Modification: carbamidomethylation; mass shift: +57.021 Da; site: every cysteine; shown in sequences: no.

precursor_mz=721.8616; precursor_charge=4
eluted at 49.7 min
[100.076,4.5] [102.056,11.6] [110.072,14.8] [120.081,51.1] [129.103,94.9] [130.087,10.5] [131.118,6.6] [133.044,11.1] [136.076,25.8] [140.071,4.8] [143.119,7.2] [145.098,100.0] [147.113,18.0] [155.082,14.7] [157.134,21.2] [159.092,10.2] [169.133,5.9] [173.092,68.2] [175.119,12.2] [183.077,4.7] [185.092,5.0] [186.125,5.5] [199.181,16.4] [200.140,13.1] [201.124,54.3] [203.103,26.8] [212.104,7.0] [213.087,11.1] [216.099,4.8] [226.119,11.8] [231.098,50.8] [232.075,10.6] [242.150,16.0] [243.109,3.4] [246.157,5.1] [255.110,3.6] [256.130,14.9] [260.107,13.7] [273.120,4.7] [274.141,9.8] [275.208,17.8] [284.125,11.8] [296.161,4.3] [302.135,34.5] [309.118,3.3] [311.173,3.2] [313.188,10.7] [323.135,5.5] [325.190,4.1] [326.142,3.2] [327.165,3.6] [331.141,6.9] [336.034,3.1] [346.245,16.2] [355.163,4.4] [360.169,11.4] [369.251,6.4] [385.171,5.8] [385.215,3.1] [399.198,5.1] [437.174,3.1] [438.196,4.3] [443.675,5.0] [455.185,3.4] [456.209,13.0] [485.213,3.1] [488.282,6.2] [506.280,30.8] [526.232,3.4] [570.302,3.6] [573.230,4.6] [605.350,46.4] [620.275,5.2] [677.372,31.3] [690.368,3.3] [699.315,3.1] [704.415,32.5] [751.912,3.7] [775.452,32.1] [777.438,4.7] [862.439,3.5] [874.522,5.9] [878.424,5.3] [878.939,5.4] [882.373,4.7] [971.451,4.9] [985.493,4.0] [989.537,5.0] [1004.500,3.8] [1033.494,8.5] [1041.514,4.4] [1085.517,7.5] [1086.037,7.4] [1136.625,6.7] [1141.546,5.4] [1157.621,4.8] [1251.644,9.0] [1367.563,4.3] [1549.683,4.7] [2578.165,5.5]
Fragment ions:
147.113,y1 +K
275.208,y2 +K
346.245,y3 +A
506.280,y4 +C
605.350,y5 +V
704.415,y6 +V
775.452,y7 +A
874.522,y8 +V
989.537,y9 +D
1136.625,y10 +F
1251.644,y11 +D
690.368,y12^2 +K
878.424,y15^2 +FDN
1085.517,y20^2
173.092,b2 +TA
274.141,b3 +T
129.103,y1-H2O
130.087,y1-NH3
1041.514,y19-NH3^2
155.082,b2-H2O
256.130,b3-H2O
385.171,b4-H2O
456.209,b5-H2O
145.098,a2
200.140,internal AK
203.103,internal TE-CO
213.087,internal TE-H2O
216.099,internal NT
231.098,internal TE
232.075,internal CA
242.150,internal LQ
243.109,internal AGN
255.110,internal GNT-H2O
260.107,internal VC
273.120,internal GNT
284.125,internal ATE-H2O
302.135,internal ATE
313.188,internal ALQ
360.169,internal CAK
369.251,internal VAVV
102.056,E immonium
120.081,F immonium
133.044,C(cam) immonium
Sequence: TATEALQAGNTAFDNKDFDVAVVCAKK
How sure: 99%
Modifications: only the fixed ones
Elemental formula: C124H198N34O43S
Calculated mass: 2883.4073 Da
Mass error: +3.5 ppm
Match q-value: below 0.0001
From protein: DUF4398 domain-containing protein (HMPREF9195_01441, A0AA87NM54)
Position in protein: 108-134

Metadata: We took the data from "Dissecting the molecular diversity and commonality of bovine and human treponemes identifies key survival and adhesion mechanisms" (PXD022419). The sample: material: cell pellet. The protein sample was treated with trypsin for digestion. Acquisition was done on Q Exactive.